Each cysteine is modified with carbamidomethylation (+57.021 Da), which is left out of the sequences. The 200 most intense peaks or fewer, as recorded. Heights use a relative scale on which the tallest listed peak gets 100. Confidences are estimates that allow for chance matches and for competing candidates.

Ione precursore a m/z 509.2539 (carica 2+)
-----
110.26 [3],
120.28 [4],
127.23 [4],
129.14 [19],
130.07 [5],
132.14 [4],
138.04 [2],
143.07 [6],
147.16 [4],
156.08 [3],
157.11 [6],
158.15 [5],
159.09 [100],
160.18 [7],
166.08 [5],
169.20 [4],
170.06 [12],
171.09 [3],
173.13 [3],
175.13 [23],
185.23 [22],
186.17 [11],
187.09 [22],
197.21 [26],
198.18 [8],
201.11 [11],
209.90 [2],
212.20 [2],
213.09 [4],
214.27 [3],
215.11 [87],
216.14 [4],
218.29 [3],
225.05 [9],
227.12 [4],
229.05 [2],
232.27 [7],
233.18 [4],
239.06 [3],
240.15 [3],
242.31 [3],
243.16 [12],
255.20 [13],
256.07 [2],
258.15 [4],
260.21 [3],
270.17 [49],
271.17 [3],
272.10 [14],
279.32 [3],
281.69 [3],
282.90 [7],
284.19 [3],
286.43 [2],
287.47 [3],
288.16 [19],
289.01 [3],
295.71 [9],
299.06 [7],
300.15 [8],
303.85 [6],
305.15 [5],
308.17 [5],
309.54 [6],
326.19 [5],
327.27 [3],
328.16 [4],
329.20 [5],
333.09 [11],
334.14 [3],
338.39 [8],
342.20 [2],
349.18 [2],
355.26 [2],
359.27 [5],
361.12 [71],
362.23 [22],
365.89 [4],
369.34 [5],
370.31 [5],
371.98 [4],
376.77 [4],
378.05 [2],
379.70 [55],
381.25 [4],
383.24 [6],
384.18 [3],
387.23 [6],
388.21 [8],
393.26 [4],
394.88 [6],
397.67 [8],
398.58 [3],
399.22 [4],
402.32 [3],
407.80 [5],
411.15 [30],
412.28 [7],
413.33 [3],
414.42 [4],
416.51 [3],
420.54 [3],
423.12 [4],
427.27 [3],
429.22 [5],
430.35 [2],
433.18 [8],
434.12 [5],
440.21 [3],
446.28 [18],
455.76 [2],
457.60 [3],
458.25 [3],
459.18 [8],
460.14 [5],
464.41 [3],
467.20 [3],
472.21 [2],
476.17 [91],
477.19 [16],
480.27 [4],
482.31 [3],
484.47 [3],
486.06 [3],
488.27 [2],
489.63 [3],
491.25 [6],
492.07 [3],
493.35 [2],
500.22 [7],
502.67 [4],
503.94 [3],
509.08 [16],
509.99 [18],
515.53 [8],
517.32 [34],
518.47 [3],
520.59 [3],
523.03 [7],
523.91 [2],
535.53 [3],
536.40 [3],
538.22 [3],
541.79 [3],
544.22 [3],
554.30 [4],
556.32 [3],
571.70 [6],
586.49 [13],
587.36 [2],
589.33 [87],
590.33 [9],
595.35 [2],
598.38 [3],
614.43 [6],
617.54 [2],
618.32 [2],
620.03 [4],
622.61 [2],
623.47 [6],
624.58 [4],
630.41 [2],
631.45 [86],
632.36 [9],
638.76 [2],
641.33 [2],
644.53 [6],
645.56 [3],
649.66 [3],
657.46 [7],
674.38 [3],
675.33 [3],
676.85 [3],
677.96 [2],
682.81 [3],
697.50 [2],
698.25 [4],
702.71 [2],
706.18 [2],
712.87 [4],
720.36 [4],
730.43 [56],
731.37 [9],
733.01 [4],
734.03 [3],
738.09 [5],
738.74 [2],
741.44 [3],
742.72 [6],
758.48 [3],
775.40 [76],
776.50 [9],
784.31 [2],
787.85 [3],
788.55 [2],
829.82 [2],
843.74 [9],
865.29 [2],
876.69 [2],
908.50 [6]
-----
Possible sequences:
- EIWLDGER, probability 99%
Mods: none
Calculated mass: 1016.4927 Da
Precursor error: +0.5 ppm
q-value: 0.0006
Organism: Methylorubrum extorquens
Precursor neutral mass: 1016.493 Da
Residues whose order the peaks leave open: E1-I2, G6-E7
Explained peaks: imm(W) at 159.09, y1 at 175.13, a2 at 215.11, b2-H2O at 225.05, b2 at 243.16, y3 at 361.12, y3 isotope at 362.23, y6 2+ at 388.21, b3-H2O at 411.15, b3-H2O isotope at 412.28, b3 at 429.22, y4-NH3 at 459.18, y4 at 476.17, y4 isotope at 477.19, y5 at 589.33, y5 isotope at 590.33, y6 at 775.40, y6 isotope at 776.50

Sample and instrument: The sample was taken from Methylorubrum extorquens PA1. Experimental condition: strain: PA1; material: bacterial cells. The proteins were cleaved with trypsin. Fragment spectra were generated by HCD and measured on Orbitrap Fusion. MS2 resolution: low (0.5 m/z tolerance).